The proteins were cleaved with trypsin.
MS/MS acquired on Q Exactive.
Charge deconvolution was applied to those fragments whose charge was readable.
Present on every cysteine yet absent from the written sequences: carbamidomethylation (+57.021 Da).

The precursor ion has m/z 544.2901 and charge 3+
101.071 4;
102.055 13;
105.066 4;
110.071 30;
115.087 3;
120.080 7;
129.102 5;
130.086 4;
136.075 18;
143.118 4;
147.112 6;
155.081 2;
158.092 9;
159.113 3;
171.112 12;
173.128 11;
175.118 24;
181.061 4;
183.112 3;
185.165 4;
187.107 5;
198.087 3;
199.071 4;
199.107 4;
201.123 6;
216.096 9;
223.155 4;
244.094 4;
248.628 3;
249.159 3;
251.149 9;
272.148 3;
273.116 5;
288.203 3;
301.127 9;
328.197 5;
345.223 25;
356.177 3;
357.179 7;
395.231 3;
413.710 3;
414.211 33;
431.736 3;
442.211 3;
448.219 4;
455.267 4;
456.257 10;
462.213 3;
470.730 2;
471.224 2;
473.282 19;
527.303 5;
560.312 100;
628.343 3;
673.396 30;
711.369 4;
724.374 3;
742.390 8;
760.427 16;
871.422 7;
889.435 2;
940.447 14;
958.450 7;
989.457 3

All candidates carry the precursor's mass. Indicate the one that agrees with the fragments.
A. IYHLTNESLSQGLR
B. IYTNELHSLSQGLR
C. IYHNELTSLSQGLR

Option A: IYHLTNESLSQGLR.

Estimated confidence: very high
Peak annotations: imm Q at 101.071; imm E at 102.055; imm H at 110.071; imm Y at 136.075; internal GL-28 at 143.118; y1-17 at 158.092; internal GL at 171.112; internal SL-28 at 173.128; y1 at 175.118; internal SL-18 at 183.112; internal TN-18 at 198.087; internal SL at 201.123; internal TN at 216.096; internal HL-28 at 223.155; internal NE at 244.094; a2 at 249.159; internal HL at 251.149; y5-17^2+ at 272.148; internal SQG at 273.116; y2 at 288.203; internal YH at 301.127; y3-17 at 328.197; y3 at 345.223; b3 at 414.211; y4-18 at 455.267; y4-17 at 456.257; b8-18^2+ at 470.730; b8-17^2+ at 471.224; y4 at 473.282; y5 at 560.312; b5 at 628.343; y6 at 673.396; b6-18 at 724.374; b6 at 742.390; y7 at 760.427; b7 at 871.422; b8-18 at 940.447; b8 at 958.450